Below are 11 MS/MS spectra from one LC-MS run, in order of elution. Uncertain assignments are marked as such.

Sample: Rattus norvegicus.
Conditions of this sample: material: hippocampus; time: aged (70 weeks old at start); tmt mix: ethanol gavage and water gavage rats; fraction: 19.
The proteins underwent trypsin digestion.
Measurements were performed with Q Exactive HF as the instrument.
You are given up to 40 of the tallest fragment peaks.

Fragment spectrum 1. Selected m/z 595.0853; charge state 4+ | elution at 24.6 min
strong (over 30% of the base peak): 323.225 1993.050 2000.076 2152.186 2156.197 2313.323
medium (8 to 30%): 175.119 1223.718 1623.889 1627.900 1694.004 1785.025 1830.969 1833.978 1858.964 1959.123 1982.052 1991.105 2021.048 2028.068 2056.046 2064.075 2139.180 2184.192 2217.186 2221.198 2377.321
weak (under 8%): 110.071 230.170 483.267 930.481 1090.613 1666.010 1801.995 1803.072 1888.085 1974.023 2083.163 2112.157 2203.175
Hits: no confident match
Measured neutral mass: 2376.312 Da

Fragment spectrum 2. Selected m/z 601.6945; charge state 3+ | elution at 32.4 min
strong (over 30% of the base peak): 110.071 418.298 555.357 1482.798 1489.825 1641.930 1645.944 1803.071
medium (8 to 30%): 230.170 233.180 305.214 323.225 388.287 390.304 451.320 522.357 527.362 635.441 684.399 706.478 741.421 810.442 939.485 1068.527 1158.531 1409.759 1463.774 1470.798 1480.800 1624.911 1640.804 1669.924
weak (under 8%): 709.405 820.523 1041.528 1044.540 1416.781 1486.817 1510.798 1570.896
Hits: not identified
Measured neutral mass: 1802.062 Da

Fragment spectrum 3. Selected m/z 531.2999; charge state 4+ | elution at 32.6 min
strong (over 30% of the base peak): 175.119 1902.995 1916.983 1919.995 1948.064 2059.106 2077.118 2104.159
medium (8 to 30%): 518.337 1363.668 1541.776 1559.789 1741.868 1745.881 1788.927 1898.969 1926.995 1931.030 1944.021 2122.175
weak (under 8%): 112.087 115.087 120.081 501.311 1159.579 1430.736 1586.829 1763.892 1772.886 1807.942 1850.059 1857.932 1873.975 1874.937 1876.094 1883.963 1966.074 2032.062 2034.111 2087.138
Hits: not identified
Measured neutral mass: 2121.170 Da

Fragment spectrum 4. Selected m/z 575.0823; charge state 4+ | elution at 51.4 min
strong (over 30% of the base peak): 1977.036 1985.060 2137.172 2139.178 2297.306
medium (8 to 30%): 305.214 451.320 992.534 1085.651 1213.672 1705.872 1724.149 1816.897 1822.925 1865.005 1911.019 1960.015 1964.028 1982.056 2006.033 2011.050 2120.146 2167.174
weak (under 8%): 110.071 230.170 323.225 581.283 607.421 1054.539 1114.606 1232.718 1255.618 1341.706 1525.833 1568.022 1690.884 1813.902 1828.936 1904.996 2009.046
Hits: no confident match
Measured neutral mass: 2296.300 Da

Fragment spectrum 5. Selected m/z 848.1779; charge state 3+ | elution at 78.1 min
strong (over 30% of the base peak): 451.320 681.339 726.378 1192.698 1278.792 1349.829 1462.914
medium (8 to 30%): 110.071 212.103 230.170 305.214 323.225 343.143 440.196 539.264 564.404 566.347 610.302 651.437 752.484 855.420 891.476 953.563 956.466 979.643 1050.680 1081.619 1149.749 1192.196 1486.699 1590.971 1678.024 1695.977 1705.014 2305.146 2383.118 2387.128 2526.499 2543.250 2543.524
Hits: no confident match
Measured neutral mass: 2541.512 Da

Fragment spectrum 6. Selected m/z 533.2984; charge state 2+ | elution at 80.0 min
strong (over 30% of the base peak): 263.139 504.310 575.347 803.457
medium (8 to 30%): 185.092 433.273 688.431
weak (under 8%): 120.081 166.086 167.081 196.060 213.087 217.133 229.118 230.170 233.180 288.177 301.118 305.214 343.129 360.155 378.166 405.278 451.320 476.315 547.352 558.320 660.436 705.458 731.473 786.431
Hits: not identified
Measured neutral mass: 1064.582 Da

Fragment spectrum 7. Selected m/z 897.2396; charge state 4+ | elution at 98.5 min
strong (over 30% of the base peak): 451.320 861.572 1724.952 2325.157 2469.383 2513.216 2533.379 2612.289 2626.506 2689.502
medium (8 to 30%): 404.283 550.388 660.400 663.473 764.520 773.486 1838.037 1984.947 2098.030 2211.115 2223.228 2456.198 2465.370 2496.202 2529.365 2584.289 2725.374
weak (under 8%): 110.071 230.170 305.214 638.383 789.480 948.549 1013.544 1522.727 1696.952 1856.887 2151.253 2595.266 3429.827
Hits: not identified
Measured neutral mass: 3584.929 Da

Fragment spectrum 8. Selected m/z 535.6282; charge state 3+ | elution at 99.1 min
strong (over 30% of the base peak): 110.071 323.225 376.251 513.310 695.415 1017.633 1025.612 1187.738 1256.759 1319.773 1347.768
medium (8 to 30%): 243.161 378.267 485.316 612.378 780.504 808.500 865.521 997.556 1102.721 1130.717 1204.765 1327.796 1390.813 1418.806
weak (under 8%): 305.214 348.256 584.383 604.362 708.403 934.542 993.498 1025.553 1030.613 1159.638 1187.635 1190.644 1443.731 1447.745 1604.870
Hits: not identified
Measured neutral mass: 1603.863 Da

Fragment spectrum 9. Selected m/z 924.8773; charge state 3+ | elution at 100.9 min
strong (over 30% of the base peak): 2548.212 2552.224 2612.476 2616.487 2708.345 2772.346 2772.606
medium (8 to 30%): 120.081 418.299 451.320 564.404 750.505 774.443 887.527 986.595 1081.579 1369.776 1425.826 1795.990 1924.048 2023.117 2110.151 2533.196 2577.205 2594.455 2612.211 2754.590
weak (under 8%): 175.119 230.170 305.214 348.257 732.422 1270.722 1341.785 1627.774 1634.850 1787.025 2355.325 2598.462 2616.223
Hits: none found
Measured neutral mass: 2771.610 Da

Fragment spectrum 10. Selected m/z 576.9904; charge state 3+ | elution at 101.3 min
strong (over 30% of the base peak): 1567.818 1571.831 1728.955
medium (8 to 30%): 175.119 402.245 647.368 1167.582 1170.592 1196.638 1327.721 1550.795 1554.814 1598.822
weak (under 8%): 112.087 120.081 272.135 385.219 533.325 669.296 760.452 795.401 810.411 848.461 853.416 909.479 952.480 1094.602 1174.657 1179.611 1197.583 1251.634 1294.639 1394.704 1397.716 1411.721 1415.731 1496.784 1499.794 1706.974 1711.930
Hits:
  (+304.21)-DISC(+57.02)K(+304.21)DNLR, 0.40
Measured neutral mass: 1727.949 Da
Fragment ions:
112.087,imm(R-NH3)
175.119,y1+
385.219,y3-NH3+
402.245,y3+
533.325,b2+
795.401,int(SC(+57.02)K(+304.21)D)
1179.611,y7-NH3+
1196.638,y7+
1327.721,b6+
1728.955,precursor+

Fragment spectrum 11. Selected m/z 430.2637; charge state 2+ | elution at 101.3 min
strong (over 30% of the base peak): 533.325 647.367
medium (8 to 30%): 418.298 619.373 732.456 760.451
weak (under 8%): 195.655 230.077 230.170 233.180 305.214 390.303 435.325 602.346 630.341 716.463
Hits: no peptide assigned
Measured neutral mass: 858.513 Da